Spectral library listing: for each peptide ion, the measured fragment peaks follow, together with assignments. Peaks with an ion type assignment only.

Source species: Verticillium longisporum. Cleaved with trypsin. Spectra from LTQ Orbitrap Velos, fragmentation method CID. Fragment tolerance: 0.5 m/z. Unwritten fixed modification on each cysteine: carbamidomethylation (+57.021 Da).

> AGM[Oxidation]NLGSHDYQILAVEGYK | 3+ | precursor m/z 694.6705
367.38|11 [y_3];
496.34|14 [y_4];
503.41|10 [b_5];
510.92|5 [y_9^2+];
531.98|13 [b_10^2+];
587.11|32 [b_11-H2O^2+];
595.64|99 [y_5 or b_11^2+];
643.62|31 [b_12-H2O^2+];
652.22|100 [y_17^3+ or b_12^2+];
666.36|91 [y_6];
667.50|22 [y_6 iso1];
709.03|35 [b_13^2+];
744.35|53 [b_14^2+];
779.42|69 [y_7];
780.49|15 [y_7 iso1];
790.39|11 [y_14^2+];
793.81|22 [b_15^2+];
847.18|6 [y_15^2+];
858.49|41 [b_16^2+];
887.02|11 [b_17^2+];
892.76|19 [y_8];
893.70|7 [y_8 iso1];
904.04|6 [y_16^2+];
968.38|21 [b_18^2+ or y_17-H2O^2+];
1020.52|6 [y_9];
1062.46|8 [b_10];
1190.52|8 [b_11]
Certainty: near certain

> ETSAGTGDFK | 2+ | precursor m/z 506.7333
294.39|7 [y_2];
409.29|4 [y_3];
466.46|43 [y_4];
497.61|100 [p-H2O^2+];
529.27|22 [b_6-H2O];
567.33|10 [y_5];
624.40|45 [y_6];
695.42|9 [y_7];
719.35|13 [b_8];
782.57|11 [y_8]
Certainty: near certain

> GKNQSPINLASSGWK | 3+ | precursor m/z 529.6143
363.33|7 [b_7^2+];
390.29|15 [y_3];
420.33|20 [b_8^2+];
428.35|9 [b_4];
431.79|27 [y_8^2+];
477.04|86 [b_9^2+];
498.26|13 [b_5-NH3];
512.26|62 [b_10^2+];
515.32|26 [b_5];
564.42|100 [y_5];
580.20|36 [y_11^2+];
599.32|13 [b_12^2+];
635.33|87 [y_6];
636.47|15 [y_6 iso1];
720.87|20 [b_14^2+];
725.37|30 [b_7];
748.46|38 [y_7];
749.54|7 [y_7 iso1];
862.51|34 [y_8]
Certainty: near certain